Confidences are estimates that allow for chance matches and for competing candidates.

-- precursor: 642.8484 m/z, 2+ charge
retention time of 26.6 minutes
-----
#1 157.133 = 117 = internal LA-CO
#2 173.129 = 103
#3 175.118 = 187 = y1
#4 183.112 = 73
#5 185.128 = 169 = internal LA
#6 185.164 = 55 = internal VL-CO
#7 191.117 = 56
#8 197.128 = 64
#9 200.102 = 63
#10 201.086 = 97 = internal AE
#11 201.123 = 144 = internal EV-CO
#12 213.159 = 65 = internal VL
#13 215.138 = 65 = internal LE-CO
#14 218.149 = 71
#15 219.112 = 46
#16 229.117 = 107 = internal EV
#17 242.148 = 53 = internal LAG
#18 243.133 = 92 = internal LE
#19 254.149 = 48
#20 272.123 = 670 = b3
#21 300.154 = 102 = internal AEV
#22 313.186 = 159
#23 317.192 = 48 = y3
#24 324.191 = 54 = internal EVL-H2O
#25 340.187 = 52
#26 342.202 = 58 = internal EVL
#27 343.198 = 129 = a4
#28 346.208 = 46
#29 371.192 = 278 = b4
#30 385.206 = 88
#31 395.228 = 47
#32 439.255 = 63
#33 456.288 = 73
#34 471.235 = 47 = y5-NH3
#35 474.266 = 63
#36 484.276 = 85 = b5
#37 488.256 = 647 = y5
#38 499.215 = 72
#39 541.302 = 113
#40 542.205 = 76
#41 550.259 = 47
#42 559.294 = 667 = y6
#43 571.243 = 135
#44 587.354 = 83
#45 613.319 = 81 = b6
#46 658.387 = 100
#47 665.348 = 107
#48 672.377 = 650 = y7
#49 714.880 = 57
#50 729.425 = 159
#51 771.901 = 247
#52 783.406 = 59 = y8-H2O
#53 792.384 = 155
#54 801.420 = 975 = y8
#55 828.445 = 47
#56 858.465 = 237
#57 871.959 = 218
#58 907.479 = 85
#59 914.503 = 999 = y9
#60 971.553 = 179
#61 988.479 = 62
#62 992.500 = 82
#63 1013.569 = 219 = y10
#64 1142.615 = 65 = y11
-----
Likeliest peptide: AAEVLELAGNAAR [0.99]
Matched intensity: 67%; Bonds covered: 9 of 12; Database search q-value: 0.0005; Measured neutral mass: 1283.682 Da; Termini: one end was not made by the enzyme; Stretches of unproven order: G9-N10

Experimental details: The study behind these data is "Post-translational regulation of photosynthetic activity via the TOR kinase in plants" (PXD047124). Organism: Nicotiana benthamiana. The study asks how TOR kinase regulates the chloroplast ppGpp synthase RSH3. Proteomic runs in Nicotiana benthamiana leaves test proximity labelling of proteins by TurboID-LST8 against a TurboID-YFP control (with or without co-expressed RSH3-GFP, 30 min or 2 h biotin). They also map phosphosites on immunoprecipitated RSH3 N-terminal region-GFP after TOR inhibition with AZD-8055 or a mock control. The sample: material: leaf. Digestion enzyme: trypsin. Instrument: Q Exactive, HCD.